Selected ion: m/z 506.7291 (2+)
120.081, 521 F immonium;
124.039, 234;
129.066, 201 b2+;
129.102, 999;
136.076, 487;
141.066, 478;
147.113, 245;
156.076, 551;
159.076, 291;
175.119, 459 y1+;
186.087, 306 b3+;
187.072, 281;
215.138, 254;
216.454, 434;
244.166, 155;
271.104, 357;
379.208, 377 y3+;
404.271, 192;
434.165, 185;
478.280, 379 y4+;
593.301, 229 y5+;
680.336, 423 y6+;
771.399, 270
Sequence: GAGM[Oxidation]SDVFGR (99%)
Monoisotopic mass: 1011.4444 Da | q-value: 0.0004 | Precursor neutral mass: 1011.444 Da | Termini: one end was not made by the enzyme | Stretches of unproven order: G1-A2, F8-G9

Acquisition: Trypsin shaving of the conidial surface of four Aspergillus species (A. fumigatus, A. fischeri, A. oerlinghausenensis, A. lentulus) in resting and swollen (4 h germinated) conidia. The aim is to find surface proteins unique to A. fumigatus. Three biological replicates per species. Sample conditions: material: conidial surface peptides (trypsin shaving); medium: potato dextrose agar. Proteolytic enzyme: trypsin. Acquired on Q Exactive HF.